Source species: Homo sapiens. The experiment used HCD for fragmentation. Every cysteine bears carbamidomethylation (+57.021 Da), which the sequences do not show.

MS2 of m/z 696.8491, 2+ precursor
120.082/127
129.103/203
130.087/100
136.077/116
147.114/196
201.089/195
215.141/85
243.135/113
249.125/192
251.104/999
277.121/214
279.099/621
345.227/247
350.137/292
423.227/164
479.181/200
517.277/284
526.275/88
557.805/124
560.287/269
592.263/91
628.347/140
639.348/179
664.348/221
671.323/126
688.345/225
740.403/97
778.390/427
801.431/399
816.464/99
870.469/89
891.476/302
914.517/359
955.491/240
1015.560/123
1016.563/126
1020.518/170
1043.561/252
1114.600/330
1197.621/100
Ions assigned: 147.114: y1 +K, 423.227: y3 +FE, 560.287: y4 +H, 688.345: y5 +Q, 801.431: y6 +L, 914.517: y7 +L, 1043.561: y8 +E, 1114.600: y9 +A, 557.805: y9^2, 279.099: b2 +DY, 350.137: b3 +A, 479.181: b4 +E, 592.263: b5 +L, 129.103: y1-18, 130.087: y1-17, 671.323: y5-17, 251.104: a2, 201.089: internal AE, 215.141: internal EL-28, 243.135: internal EL, 249.125: internal FE-28, 277.121: internal FE, 120.082: immonium F, 136.077: immonium Y
Ranked matches:
1. DYAELLQHFEK (almost certain, 99%)
Calculated monoisotopic mass: 1391.6721 Da; Intensity explained: 67%; From protein: Protein VAC14 homolog (VAC14, Q08AM6); Organism: Homo sapiens; Precursor neutral mass: 1391.684 Da; Residues the ladder does not order: D1-Y2, F9-E10